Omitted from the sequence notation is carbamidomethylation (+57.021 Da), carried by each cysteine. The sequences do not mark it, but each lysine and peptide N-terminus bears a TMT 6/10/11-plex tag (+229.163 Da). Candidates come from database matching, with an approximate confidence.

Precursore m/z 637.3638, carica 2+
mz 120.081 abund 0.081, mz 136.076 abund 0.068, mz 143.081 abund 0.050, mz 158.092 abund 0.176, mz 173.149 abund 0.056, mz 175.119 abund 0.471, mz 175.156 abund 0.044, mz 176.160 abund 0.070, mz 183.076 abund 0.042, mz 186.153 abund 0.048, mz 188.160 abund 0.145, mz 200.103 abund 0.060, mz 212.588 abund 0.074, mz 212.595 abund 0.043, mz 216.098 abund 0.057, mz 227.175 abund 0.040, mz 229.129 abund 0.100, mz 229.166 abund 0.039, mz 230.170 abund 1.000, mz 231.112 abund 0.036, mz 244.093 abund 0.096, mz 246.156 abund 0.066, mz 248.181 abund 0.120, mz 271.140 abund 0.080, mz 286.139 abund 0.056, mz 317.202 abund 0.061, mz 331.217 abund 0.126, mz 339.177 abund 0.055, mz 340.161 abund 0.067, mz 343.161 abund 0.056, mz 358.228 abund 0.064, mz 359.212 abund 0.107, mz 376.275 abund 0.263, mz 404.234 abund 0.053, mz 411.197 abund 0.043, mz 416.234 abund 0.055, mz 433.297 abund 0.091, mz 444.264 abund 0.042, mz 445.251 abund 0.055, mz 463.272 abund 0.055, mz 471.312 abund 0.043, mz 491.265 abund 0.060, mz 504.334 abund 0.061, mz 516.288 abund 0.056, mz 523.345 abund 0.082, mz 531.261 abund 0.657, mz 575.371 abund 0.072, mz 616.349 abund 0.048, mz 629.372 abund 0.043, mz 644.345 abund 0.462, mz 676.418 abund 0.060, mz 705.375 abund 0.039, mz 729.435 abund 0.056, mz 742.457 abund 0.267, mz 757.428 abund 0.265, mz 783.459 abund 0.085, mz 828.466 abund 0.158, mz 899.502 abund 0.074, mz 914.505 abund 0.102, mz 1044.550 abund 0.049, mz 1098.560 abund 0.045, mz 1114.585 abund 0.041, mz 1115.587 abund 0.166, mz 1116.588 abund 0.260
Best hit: EGDLLAAQAR picked at isotope +1 (90%)
Formula: C51[13C]4H94N15[15N]O18
Backbone bonds with an ion: 9 of 9
Measured neutral mass: 1272.713 Da (M+1 peak)
Peaks accounted for:
  175.119 y1
  246.156 y2
  445.251 y4
  516.288 y5
  629.372 y6
  742.457 y7
  914.505 y9
  359.212 b1
  416.234 b2
  531.261 b3
  644.345 b4
  757.428 b5
  828.466 b6
  899.502 b7
  158.092 y1-NH3
  229.129 y2-NH3
  331.217 a1
  616.349 a4
  729.435 a5
  143.081 int(AA)
  200.103 int(AQ)
  227.175 int(LL)
  271.140 int(AAQ)
  286.139 int(GDL)
  230.170 intact tag

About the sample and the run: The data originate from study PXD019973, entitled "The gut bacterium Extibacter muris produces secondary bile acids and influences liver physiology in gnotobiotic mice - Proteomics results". Sample from Mus musculus. Sample details: material: liver. Proteins were digested with trypsin. Which instrument? Q Exactive HF.